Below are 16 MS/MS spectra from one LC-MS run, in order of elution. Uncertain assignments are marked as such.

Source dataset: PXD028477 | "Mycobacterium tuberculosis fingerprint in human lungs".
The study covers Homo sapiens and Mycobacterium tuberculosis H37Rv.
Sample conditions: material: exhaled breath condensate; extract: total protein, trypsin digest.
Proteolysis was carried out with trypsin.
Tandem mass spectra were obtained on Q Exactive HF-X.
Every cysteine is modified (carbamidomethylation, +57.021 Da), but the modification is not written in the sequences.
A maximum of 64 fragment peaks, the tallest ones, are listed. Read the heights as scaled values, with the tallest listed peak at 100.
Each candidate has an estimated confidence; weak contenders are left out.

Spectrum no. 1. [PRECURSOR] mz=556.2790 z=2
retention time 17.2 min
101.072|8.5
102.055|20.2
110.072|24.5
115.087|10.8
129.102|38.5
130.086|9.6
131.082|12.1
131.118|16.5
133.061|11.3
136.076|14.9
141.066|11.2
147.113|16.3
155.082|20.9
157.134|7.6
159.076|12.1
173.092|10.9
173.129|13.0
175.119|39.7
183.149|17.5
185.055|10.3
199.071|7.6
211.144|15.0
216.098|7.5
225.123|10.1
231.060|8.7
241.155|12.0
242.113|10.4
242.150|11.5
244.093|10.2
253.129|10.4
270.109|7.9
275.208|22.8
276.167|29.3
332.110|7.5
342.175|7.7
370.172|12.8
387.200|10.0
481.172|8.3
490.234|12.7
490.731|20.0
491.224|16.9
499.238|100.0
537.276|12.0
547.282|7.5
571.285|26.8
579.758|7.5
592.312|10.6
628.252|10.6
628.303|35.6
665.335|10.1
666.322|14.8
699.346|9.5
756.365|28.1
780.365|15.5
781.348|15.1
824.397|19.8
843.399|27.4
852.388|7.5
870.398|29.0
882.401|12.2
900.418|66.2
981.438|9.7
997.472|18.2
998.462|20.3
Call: LPGSGAGPSPDR at M+1 [0.90]
Theoretical neutral mass: 1109.5465 Da; Cleavages seen: 9 of 11
Identified fragments: 175.119 y1, 387.200 y3, 571.285 y5, 628.303 y6, 699.346 y7, 756.365 y8, 843.399 y9, 900.418 y10, 997.472 y11, 499.238 y11²⁺, 211.144 b2, 370.172 y3-NH3, 882.401 y10-H2O, 490.234 y11-H2O²⁺, 490.731 y11-NH3²⁺, 183.149 a2, 155.082 int(PG), 216.098 int(SGA), 242.113 int(PGS)

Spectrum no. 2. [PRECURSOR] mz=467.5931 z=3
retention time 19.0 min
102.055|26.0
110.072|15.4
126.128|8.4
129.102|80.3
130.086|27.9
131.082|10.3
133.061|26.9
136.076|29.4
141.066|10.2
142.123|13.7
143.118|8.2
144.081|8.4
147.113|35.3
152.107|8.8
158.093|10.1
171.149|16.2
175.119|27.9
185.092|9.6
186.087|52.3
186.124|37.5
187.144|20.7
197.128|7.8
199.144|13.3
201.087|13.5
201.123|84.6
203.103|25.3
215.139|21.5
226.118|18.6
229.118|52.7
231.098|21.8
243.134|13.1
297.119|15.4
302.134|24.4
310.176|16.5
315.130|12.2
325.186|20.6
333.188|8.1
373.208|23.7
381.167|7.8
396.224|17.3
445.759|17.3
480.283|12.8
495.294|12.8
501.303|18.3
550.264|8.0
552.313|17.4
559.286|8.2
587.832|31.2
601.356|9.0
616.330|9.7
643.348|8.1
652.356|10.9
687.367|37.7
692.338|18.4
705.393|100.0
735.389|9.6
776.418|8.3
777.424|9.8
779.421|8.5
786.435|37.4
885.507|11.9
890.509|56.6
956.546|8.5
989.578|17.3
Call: LTTEAVVADKPEK [0.99]
Theoretical neutral mass: 1399.7559 Da; Cleavages seen: 9 of 12
Identified fragments: 147.113 y1, 373.208 y3, 501.303 y4, 616.330 y5, 687.367 y6, 786.435 y7, 885.507 y8, 956.546 y9, 215.139 b2, 129.102 y1-H2O, 130.086 y1-NH3, 197.128 b2-H2O, 187.144 a2, 102.055 immonium E

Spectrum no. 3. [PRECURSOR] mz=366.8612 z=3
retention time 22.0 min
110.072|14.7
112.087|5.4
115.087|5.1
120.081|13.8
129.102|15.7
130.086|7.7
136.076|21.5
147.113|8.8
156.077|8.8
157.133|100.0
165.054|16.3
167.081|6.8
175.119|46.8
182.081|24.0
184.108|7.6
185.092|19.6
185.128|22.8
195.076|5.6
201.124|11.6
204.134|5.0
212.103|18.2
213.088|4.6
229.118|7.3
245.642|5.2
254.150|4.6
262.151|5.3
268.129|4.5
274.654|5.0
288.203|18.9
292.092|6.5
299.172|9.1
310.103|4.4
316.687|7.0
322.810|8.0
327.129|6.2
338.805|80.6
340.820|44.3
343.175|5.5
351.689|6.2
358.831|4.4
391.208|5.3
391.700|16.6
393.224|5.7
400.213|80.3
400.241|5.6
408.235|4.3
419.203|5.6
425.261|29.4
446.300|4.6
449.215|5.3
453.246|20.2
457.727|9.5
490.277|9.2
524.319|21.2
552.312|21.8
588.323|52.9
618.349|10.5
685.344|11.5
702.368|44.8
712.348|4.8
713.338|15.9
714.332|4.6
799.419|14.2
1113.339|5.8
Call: ALDPNYHLR [0.99]
Theoretical neutral mass: 1097.5618 Da; Cleavages seen: 7 of 8
Identified fragments: 175.119 y1, 288.203 y2, 425.261 y3, 588.323 y4, 702.368 y5, 351.689 y5²⁺, 799.419 y6, 400.213 y6²⁺, 457.727 y7²⁺, 185.128 b2, 408.235 y3-NH3, 685.344 y5-NH3, 343.175 y5-NH3²⁺, 391.700 y6-NH3²⁺, 449.215 y7-NH3²⁺, 157.133 a2, 184.108 int(PN-CO), 185.092 int(DP-CO), 201.124 int(LD-CO), 212.103 int(PN), 213.088 int(DP), 229.118 int(LD), 327.129 int(DPN), 110.072 immonium H, 112.087 immonium R-NH3, 136.076 immonium Y

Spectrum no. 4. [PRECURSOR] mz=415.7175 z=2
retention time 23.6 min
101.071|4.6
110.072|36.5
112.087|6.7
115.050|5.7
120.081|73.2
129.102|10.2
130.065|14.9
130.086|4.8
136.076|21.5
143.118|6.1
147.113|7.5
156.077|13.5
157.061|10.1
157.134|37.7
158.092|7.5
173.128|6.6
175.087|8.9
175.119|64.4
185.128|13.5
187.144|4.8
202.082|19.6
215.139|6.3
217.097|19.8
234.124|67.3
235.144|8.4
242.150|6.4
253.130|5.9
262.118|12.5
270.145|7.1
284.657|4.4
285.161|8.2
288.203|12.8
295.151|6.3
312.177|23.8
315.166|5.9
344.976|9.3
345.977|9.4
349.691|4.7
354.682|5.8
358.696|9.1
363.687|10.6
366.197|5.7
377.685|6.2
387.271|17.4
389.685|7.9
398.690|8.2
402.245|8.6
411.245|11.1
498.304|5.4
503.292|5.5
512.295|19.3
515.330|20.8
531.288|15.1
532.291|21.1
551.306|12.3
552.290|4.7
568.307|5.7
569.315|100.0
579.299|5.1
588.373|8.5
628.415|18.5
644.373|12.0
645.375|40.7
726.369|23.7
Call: NFGTVHR [0.99]
Theoretical neutral mass: 829.4195 Da; Cleavages seen: 6 of 6
Identified fragments: 175.119 y1, 312.177 y2, 411.245 y3, 512.295 y4, 569.315 y5, 285.161 y5²⁺, 358.696 y6²⁺, 262.118 b2, 158.092 y1-NH3, 295.151 y2-NH3, 551.306 y5-H2O, 552.290 y5-NH3, 349.691 y6-H2O²⁺, 234.124 a2, 110.072 immonium H, 112.087 immonium R-NH3, 120.081 immonium F

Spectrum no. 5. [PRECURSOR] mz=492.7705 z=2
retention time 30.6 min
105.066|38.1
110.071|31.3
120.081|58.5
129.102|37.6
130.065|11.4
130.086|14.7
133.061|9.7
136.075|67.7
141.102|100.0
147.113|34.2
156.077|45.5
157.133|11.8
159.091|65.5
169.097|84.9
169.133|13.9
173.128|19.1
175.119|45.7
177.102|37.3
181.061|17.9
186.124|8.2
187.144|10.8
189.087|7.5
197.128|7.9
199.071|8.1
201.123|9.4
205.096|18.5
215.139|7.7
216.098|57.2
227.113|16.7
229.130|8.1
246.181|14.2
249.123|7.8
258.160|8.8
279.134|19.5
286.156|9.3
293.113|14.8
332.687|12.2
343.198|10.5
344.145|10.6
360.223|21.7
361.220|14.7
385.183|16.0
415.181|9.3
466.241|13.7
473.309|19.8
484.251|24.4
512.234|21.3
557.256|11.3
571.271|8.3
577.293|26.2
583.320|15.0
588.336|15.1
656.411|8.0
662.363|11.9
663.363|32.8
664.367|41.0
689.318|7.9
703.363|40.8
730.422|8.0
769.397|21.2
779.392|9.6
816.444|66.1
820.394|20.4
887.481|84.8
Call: PALDDINVK [0.99]
Theoretical neutral mass: 983.5288 Da; Cleavages seen: 8 of 8
Identified fragments: 147.113 y1, 246.181 y2, 360.223 y3, 473.309 y4, 588.336 y5, 703.363 y6, 816.444 y7, 887.481 y8, 169.097 b2, 512.234 b5, 129.102 y1-H2O, 130.086 y1-NH3, 343.198 y3-NH3, 286.156 y5-NH3²⁺, 141.102 a2, 484.251 parent-NH3²⁺, 344.145 int(LDD), 415.181 int(ALDD)

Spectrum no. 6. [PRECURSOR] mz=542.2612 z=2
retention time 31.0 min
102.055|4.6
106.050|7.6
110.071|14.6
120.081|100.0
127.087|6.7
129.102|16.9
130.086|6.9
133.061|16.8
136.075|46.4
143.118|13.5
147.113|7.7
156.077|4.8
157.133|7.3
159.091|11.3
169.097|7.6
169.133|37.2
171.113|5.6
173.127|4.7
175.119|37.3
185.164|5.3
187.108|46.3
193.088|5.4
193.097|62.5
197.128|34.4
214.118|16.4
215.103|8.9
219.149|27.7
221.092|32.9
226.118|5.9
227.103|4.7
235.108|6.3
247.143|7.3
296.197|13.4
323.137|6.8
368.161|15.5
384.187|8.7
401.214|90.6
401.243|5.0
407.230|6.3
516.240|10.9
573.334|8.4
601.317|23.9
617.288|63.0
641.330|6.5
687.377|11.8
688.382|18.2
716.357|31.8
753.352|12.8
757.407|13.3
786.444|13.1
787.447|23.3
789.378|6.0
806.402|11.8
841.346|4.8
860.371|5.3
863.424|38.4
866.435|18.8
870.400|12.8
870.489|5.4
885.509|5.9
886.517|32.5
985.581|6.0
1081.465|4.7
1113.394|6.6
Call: GYFVTDPER [0.99]
Theoretical neutral mass: 1082.5033 Da; Cleavages seen: 6 of 8
Identified fragments: 175.119 y1, 401.214 y3, 516.240 y4, 617.288 y5, 716.357 y6, 863.424 y7, 221.092 b2, 368.161 b3, 384.187 y3-NH3, 193.097 a2, 219.149 int(FV-CO), 227.103 int(PE), 247.143 int(FV), 102.055 immonium E, 120.081 immonium F, 136.075 immonium Y

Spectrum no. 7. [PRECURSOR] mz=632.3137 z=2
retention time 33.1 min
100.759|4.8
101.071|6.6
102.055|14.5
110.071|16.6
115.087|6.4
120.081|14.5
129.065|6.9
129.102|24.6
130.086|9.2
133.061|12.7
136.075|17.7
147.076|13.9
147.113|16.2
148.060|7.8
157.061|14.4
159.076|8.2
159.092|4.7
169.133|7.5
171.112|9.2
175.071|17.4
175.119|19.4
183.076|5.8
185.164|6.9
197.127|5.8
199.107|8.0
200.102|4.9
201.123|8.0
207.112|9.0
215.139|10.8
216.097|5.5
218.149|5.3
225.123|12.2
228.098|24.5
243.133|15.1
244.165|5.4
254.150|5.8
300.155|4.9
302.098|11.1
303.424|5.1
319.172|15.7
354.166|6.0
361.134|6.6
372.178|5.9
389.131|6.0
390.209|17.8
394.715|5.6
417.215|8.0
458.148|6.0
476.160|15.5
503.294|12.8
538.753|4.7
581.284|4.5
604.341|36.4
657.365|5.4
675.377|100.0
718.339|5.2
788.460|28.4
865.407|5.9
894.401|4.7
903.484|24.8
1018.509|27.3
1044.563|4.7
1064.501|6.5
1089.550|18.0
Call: SSADDIATLAGSR [0.99]
Theoretical neutral mass: 1262.6103 Da; Cleavages seen: 10 of 12
Identified fragments: 175.119 y1, 319.172 y3, 390.209 y4, 503.294 y5, 604.341 y6, 675.377 y7, 788.460 y8, 903.484 y9, 1018.509 y10, 1089.550 y11, 175.071 b2, 361.134 b4, 476.160 b5, 657.365 y7-H2O, 157.061 b2-H2O, 228.098 b3-H2O, 458.148 b5-H2O, 147.076 a2, 101.071 int(AG-CO), 129.065 int(AG), 159.076 int(SA), 197.127 int(TL-H2O), 215.139 int(TL), 216.097 int(AGS), 300.155 int(DIA), 302.098 int(ADD), 389.131 int(SADD)

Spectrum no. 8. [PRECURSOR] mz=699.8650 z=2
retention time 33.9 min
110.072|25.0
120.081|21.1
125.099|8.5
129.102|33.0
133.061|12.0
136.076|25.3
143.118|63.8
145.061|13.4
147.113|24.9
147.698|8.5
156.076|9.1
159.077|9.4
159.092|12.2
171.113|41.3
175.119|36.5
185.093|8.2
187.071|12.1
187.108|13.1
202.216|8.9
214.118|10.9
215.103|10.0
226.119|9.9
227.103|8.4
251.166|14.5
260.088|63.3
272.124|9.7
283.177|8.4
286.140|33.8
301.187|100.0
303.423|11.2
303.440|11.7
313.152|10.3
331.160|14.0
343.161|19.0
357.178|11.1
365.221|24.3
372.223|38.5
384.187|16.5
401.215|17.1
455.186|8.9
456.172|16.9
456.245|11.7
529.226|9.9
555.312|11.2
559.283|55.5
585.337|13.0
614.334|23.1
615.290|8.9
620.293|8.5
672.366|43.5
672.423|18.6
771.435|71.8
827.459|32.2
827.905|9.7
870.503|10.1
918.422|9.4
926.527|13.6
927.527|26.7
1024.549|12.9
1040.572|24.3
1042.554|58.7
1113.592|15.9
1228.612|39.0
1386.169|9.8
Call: AVDAN[Deamidated]GVVLGTPER [0.99]
Theoretical neutral mass: 1397.7151 Da; Cleavages seen: 10 of 13
Identified fragments: 175.119 y1, 401.215 y3, 559.283 y5, 672.366 y6, 771.435 y7, 870.503 y8, 927.527 y9, 1042.554 y10, 1113.592 y11, 1228.612 y12, 171.113 b2, 286.140 b3, 357.178 b4, 529.226 b6, 384.187 y3-NH3, 1024.549 y10-H2O, 143.118 a2, 159.077 int(GT), 187.071 int(DA), 187.108 int(VD-CO), 215.103 int(VD), 227.103 int(PE), 272.124 int(N[Deamidated]GV), 343.161 int(AN[Deamidated]GV)

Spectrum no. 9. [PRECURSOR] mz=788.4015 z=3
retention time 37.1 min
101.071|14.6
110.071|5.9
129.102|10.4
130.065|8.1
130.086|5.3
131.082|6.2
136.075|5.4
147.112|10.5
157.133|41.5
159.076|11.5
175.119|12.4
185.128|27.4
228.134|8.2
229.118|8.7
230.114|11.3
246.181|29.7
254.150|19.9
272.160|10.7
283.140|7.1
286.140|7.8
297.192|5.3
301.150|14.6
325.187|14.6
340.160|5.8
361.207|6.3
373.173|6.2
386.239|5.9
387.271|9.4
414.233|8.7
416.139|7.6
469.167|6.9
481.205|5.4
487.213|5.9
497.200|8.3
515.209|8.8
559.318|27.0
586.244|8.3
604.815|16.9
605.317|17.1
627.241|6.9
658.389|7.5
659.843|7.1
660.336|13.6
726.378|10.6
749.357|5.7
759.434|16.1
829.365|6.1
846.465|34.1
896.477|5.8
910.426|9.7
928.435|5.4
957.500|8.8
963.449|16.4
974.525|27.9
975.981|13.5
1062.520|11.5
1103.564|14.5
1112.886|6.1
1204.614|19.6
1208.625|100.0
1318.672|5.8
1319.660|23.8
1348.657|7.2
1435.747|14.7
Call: ALSAAGN[Deamidated]GDAVVQPSGAGIHEVDVK [0.80]
Identified fragments: 147.112 y1, 246.181 y2, 361.207 y3, 726.378 y6, 896.477 y8, 1208.625 y12, 604.815 y12²⁺, 1435.747 y14, 185.128 b2, 272.160 b3, 414.233 b5, 829.365 b10, 928.435 b11, 129.102 y1-H2O, 130.086 y1-NH3, 1318.672 y13-H2O, 1319.660 y13-NH3, 659.843 y13-H2O²⁺, 660.336 y13-NH3²⁺, 254.150 b3-H2O, 325.187 b4-H2O, 910.426 b11-H2O, 157.133 a2, 386.239 a5, 131.082 int(SA-CO), 159.076 int(SA), 228.134 int(VQ), 229.118 int(EV), 230.114 int(SAA), 286.140 int(DAV), 481.205 int(HEVD), 101.071 immonium Q, 110.071 immonium H, 605.317 y12²⁺ isotope

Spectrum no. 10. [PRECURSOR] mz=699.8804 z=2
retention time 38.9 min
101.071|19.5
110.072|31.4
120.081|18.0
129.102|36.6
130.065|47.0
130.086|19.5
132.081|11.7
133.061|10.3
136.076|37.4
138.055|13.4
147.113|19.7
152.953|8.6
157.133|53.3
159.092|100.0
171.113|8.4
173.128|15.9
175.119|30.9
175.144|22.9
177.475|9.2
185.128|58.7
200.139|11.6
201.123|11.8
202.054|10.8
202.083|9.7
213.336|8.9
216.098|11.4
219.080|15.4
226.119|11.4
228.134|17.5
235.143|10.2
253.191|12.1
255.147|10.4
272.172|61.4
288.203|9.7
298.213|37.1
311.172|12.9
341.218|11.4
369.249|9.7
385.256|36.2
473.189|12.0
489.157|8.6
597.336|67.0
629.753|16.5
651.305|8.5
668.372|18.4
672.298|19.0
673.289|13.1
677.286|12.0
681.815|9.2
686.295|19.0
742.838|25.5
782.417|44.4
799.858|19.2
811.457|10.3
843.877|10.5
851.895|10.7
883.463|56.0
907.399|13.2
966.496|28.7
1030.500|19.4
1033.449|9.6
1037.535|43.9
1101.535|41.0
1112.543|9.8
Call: ALIAM[Oxidation]TNAPDIPR [0.90]
Theoretical neutral mass: 1397.7337 Da; Cleavages seen: 10 of 12
Identified fragments: 175.119 y1, 272.172 y2, 385.256 y3, 597.336 y5, 668.372 y6, 782.417 y7, 883.463 y8, 1030.500 y9, 1101.535 y10, 185.128 b2, 298.213 b3, 369.249 b4, 255.147 y2-NH3, 966.496 y9-CH4SO, 1037.535 y10-CH4SO, 157.133 a2

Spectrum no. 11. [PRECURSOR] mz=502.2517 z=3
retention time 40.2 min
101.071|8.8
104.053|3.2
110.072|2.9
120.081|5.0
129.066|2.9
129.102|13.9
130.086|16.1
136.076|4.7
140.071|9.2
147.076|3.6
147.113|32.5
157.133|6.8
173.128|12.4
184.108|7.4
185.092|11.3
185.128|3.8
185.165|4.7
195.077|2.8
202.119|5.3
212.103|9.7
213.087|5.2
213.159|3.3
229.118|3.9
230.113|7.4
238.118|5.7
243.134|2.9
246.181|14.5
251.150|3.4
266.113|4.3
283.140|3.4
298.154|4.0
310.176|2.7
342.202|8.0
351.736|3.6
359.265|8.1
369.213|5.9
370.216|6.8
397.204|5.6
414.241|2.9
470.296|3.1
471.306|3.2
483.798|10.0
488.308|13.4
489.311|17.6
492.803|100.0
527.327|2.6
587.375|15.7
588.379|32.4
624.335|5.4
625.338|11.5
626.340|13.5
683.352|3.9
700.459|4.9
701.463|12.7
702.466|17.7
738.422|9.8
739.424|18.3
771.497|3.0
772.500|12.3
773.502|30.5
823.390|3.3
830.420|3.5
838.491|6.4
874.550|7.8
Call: SLLHAADDMQLYK [0.45]
Identified fragments: 147.113 y1, 310.176 y2, 823.390 b8, 129.102 y1-H2O, 130.086 y1-NH3, 147.076 y2-NH3²⁺, 173.128 a2, 101.071 immonium Q, 104.053 immonium M, 110.072 immonium H, 136.076 immonium Y

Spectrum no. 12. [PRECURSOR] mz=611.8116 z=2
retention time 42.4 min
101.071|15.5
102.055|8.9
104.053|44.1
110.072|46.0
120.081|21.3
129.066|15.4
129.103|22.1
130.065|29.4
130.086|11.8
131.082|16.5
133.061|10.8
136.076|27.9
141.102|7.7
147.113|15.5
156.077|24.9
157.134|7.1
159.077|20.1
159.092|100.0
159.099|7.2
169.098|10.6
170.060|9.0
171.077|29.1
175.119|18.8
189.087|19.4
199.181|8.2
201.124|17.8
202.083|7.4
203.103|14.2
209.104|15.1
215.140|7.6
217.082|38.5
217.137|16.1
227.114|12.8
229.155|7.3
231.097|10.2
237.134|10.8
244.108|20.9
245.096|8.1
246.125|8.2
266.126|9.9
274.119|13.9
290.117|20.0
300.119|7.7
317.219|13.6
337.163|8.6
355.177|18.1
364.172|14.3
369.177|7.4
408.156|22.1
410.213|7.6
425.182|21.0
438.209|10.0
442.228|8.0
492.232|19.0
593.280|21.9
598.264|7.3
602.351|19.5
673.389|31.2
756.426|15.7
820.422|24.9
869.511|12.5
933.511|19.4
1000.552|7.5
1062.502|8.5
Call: SAMLM[Oxidation]AGLDGIK [0.99]
Theoretical neutral mass: 1221.6097 Da; Cleavages seen: 7 of 11
Identified fragments: 147.113 y1, 317.219 y3, 602.351 y6, 673.389 y7, 820.422 y8, 933.511 y9, 159.077 b2, 290.117 b3, 129.103 y1-H2O, 130.086 y1-NH3, 756.426 y8-CH4SO, 869.511 y9-CH4SO, 1000.552 y10-CH4SO, 131.082 a2, 104.053 immonium M

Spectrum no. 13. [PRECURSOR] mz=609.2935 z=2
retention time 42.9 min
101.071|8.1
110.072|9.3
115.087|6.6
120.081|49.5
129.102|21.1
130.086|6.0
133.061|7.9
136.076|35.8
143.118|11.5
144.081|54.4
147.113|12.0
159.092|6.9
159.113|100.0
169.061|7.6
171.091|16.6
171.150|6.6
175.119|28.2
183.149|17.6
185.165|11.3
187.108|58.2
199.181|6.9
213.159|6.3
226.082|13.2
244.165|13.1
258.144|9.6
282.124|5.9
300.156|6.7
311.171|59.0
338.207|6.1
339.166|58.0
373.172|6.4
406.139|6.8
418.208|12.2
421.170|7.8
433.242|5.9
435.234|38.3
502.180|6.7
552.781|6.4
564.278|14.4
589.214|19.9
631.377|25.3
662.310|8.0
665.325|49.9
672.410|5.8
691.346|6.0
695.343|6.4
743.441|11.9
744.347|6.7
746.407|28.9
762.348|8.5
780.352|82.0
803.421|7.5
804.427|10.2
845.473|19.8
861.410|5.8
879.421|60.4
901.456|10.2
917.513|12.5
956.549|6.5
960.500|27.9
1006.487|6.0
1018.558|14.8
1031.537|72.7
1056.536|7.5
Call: AN[Ammonia-loss]GIVDTEPYR [0.70]
Identified fragments: 175.119 y1, 435.234 y3, 564.278 y4, 665.325 y5, 780.352 y6, 879.421 y7, 169.061 b2, 226.082 b3, 339.166 b4, 418.208 y3-NH3, 762.348 y6-H2O, 861.410 y7-H2O, 311.171 a4, 136.076 immonium Y

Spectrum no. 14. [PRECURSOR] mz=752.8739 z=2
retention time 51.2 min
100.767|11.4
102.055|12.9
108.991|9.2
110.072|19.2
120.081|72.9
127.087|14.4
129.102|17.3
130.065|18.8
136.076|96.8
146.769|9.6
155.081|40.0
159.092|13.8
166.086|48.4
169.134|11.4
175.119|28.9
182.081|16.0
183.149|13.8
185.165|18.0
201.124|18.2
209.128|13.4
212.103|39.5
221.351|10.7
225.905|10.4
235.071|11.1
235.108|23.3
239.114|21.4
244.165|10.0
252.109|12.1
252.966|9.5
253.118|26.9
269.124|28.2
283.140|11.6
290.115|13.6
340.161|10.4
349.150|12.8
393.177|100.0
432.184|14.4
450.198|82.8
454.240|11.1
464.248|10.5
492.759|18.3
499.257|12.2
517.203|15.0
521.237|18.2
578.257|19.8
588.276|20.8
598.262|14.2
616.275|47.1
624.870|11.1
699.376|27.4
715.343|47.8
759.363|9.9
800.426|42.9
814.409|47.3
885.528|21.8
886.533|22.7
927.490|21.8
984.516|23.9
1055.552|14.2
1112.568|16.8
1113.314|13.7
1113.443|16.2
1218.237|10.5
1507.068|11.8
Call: THYDVVVLGAGPGGY [0.99]
Theoretical neutral mass: 1503.7358 Da; Cleavages seen: 10 of 14
Identified fragments: 182.081 y1, 393.177 y4, 450.198 y5, 521.237 y6, 578.257 y7, 239.114 b2, 517.203 b4, 616.275 b5, 715.343 b6, 814.409 b7, 927.490 b8, 464.248 b8²⁺, 984.516 b9, 492.759 b9²⁺, 1055.552 b10, 1112.568 b11, 598.262 b5-H2O, 588.276 a5, 127.087 int(GP-CO), 155.081 int(GP), 212.103 int(GPG), 269.124 int(GPGG), 283.140 int(GAGP), 110.072 immonium H, 136.076 immonium Y

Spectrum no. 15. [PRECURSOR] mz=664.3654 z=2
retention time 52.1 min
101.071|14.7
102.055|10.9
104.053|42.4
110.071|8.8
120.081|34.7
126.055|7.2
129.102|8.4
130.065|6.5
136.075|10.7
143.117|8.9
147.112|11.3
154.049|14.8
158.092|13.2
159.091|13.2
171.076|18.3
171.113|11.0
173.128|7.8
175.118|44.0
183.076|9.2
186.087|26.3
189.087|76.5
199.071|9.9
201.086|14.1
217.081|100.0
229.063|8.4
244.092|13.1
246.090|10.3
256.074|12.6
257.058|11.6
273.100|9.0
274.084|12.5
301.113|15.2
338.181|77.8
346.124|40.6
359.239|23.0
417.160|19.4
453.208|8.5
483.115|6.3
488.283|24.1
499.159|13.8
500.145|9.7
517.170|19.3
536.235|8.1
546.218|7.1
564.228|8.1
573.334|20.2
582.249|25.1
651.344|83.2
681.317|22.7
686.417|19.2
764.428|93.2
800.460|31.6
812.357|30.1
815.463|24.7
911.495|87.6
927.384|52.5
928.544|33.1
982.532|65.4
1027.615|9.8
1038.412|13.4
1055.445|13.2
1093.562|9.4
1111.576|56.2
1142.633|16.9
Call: NADVLEIPTISR [0.90]
Theoretical neutral mass: 1326.7143 Da; Cleavages seen: 7 of 11
Identified fragments: 175.118 y1, 573.334 y5, 686.417 y6, 815.463 y7, 928.544 y8, 1027.615 y9, 1142.633 y10, 186.087 b2, 301.113 b3, 158.092 a2, 102.055 immonium E

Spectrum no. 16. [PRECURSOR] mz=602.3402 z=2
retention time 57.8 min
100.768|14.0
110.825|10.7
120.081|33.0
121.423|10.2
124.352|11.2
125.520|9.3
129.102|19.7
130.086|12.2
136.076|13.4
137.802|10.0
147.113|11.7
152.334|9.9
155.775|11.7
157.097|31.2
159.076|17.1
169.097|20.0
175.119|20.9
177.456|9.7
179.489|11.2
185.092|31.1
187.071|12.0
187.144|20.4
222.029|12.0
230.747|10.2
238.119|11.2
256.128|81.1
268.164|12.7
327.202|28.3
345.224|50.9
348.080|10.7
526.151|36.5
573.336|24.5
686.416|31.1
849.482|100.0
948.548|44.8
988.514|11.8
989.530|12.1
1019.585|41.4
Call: SPAVYLLDGLR [0.99]
Theoretical neutral mass: 1202.6659 Da; Cleavages seen: 7 of 10
Identified fragments: 175.119 y1, 345.224 y3, 573.336 y5, 686.416 y6, 849.482 y7, 948.548 y8, 1019.585 y9, 185.092 b2, 256.128 b3, 238.119 b3-H2O, 157.097 a2, 169.097 int(PA), 268.164 int(PAV), 136.076 immonium Y